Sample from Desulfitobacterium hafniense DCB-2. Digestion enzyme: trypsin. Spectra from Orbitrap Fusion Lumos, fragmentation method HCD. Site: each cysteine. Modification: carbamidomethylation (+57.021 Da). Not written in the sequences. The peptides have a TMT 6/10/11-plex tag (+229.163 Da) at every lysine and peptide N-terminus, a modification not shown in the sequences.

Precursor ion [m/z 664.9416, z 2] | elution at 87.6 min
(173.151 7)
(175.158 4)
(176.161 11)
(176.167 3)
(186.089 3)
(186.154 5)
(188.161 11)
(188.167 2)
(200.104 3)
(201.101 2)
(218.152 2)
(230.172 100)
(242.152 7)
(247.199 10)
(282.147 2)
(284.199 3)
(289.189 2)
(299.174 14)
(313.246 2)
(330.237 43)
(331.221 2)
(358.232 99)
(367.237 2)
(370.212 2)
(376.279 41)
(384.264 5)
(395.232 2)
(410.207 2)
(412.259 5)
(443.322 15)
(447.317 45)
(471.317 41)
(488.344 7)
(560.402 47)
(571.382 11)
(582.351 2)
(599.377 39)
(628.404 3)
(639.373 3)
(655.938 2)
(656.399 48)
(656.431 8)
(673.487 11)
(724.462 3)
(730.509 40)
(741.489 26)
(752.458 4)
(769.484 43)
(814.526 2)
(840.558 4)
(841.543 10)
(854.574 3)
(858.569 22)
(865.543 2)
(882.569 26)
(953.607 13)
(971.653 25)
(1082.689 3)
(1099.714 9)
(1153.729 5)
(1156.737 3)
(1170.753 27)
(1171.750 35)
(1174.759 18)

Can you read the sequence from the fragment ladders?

The neutral mass is 1327.869 Da for the 2+ precursor at m/z 664.9416.

Beginning at water plus a proton (19.018), read the y ions from the C-terminus:
y1 376.279: +357.261 = K(+229.16)
y2 447.317: +71.038 = A
y3 560.402: +113.085 = L/I
y4 673.487: +113.085 = L/I
y5 730.509: +57.022 = G
y6 858.569: +128.060 = Q
y7 971.653: +113.084 = L/I
From the last y ion to the whole peptide (MH+): 357.22 = Q with the terminal +229.16

From the N-terminus, the b series, with one proton (1.007) as its origin:
b1 358.232: +357.225 = Q with the terminal +229.16
b2 471.317: +113.085 = L/I
b3 599.377: +128.060 = Q
b4 656.399: +57.022 = G
b5 769.484: +113.085 = L/I
b6 882.569: +113.085 = L/I
b7 953.607: +71.038 = A
Taking water and the last b ion from MH+ leaves 357.26 = K(+229.16)

Assigned peptide QLQGILAK, theoretical mass 1327.859 Da. Telling L from I takes more than these masses.

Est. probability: 99%
Ion assignments: 376.279 -> y1 | 447.317 -> y2 | 560.402 -> y3 | 673.487 -> y4 | 730.509 -> y5 | 858.569 -> y6 | 971.653 -> y7 | 358.232 -> b1 | 471.317 -> b2 | 599.377 -> b3 | 656.399 -> b4 | 769.484 -> b5 | 882.569 -> b6 | 953.607 -> b7 | 841.543 -> y6-17 | 582.351 -> b3-17 | 639.373 -> b4-17 | 752.458 -> b5-17 | 865.543 -> b6-17 | 330.237 -> a1 | 443.322 -> a2 | 571.382 -> a3 | 628.404 -> a4 | 741.489 -> a5 | 854.574 -> a6 | 655.938 -> precursor-18^2+ | 656.431 -> precursor-17^2+ | 186.089 -> int. QG | 242.152 -> int. LQ | 284.199 -> int. GIL | 299.174 -> int. LQG | 412.259 -> int. LQGI | 230.172 -> tag ion